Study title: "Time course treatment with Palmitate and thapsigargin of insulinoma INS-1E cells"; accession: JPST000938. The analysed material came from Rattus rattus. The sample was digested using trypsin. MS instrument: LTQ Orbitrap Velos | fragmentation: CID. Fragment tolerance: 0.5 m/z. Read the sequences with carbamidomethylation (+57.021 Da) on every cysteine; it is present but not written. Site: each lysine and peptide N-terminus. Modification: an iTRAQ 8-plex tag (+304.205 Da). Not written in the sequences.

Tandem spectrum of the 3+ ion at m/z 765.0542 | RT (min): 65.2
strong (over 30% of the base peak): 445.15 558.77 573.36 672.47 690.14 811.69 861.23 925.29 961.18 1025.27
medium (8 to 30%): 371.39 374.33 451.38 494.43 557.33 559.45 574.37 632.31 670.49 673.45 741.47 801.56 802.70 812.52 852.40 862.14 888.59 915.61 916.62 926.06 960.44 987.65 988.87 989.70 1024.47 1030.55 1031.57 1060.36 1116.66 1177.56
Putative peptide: HDIAFVEFDNEVQAGAAR
Certainty: very strong, 99%
Lower-ranked matches: none
Modified residues: only the fixed ones
Error: -1.5 ppm
Protein: U1 small nuclear ribonucleoprotein A (Snrpa, A0A9K3Y6T2)
Measured neutral mass: 2292.141 Da
What each peak is: {"371.39": "b4++", "374.33": "y4", "445.15": "b5++ or y5", "494.43": "b6++", "557.33": "b2", "558.77": "b7++", "573.36": "y6", "574.37": "y6 isotope", "632.31": "b8++", "670.49": "b3", "672.47": "y7", "673.45": "y7 isotope", "690.14": "b9++", "741.47": "b4", "801.56": "y8", "802.70": "b11-H2O++", "811.69": "b11++", "861.23": "b12++", "888.59": "b5", "915.61": "y9", "916.62": "y9 isotope", "925.29": "b13++", "960.44": "b14++", "987.65": "b6", "1024.47": "b16++", "1030.55": "y10", "1031.57": "y10 isotope", "1060.36": "b17++", "1116.66": "b7", "1177.56": "y11"}